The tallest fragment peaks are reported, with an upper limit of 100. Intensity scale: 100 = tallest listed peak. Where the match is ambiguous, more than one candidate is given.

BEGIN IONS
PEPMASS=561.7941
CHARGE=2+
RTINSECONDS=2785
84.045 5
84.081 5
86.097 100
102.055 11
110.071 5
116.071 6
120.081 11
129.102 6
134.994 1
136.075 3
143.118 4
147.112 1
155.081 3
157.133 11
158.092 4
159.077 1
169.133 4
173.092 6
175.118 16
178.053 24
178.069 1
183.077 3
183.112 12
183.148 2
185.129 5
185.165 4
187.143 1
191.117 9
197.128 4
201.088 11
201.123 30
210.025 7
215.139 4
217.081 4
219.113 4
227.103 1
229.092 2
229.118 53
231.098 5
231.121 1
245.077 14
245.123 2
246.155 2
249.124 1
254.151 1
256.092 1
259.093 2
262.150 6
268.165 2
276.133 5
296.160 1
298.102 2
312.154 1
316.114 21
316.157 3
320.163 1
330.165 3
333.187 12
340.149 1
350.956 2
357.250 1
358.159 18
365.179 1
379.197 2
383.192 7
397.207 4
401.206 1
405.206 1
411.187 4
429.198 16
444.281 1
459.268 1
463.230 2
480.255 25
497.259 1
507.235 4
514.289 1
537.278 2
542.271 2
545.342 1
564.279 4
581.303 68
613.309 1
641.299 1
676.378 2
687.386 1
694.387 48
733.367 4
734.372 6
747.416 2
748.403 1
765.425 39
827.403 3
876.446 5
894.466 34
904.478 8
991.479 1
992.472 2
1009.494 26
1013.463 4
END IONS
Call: LDEALTFASR (99%)
Formula: C49H79N13O17 | Monoisotopic mass: 1121.5717 Da | Error: +1.7 ppm | Intensity explained: 78% | Backbone bonds with an ion: 9 of 9 | Source protein: DUF5130 domain-containing protein (RAM_34985, A0A9R0P3B1) | Taxon: Amycolatopsis mediterranei | Order not shown by the fragments: none
Ions assigned:
y1 175.12
y2 262.15
y3 333.19
y4 480.26
y5 581.30
y6 694.39
y7 765.43
y8 894.47
y9 1009.49
b2 229.12
b3 358.16
b4 429.20
y1-NH3 158.09
y2-NH3 245.12
y3-NH3 316.16
y4-NH3 463.23
y5-NH3 564.28
y6-H2O 676.38
y7-H2O 747.42
y7-NH3 748.40
y9-H2O 991.48
y9-NH3 992.47
b3-H2O 340.15
b4-H2O 411.19
a2 201.12
a3 330.17
internal-AL-CO 157.13
internal-AS 159.08
internal-EA-CO 173.09
internal-EA-H2O 183.08
internal-AL 185.13
internal-LT-CO 187.14
internal-FA-CO 191.12
internal-LT-H2O 197.13
internal-EA 201.09
internal-LT 215.14
internal-DE-CO 217.08
internal-FA 219.11
internal-DE 245.08
internal-TF 249.12
internal-DEA-H2O 298.10
internal-DEA 316.11
Imm-E-H2O 84.05
Imm-L/I 86.10
Imm-E 102.06
Imm-F 120.08

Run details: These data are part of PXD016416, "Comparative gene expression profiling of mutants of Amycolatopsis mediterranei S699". This sample is of Amycolatopsis mediterranei S699 origin. Enzyme used for proteolysis: trypsin. MS instrument: Q Exactive.